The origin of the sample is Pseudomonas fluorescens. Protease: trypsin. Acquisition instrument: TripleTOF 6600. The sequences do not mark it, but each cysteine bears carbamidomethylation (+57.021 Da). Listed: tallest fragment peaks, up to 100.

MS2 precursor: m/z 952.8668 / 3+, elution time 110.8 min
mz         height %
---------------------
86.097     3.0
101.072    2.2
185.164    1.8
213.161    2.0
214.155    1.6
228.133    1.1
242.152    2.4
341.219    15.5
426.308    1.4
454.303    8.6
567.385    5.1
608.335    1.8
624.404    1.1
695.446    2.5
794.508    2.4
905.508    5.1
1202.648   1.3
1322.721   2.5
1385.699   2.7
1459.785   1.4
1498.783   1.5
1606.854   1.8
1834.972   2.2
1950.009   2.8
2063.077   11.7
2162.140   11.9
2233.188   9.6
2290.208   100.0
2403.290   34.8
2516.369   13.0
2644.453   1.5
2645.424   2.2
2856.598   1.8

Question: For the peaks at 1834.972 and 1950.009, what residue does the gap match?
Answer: gap=115.037; residue=aspartate (D); residue mass=115.027

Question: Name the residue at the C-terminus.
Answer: Residue: lysine (K).

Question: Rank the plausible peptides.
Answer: IVQIIGAVIDVEFPRDSVPSIYNALK
Probability: 0.99
Also possible: none

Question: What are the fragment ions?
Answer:
2290.208	y21
2403.290	y22
341.219	b3
2516.369	y23
2162.140	y19
2063.077	y18
2233.188	y20
454.303	b4
905.508	y8
567.385	b5
86.097	imm L/I
1950.009	y17
1322.721	y24^2
695.446	b7
794.508	b8
242.152	int. QI
1834.972	y16
101.072	imm Q
213.161	b2
185.164	a2
608.335	y5
1606.854	y14
2856.598	p
214.155	int. QI-28
2644.453	y24
1459.785	y13
426.308	a4
624.404	b6
228.133	int. VQ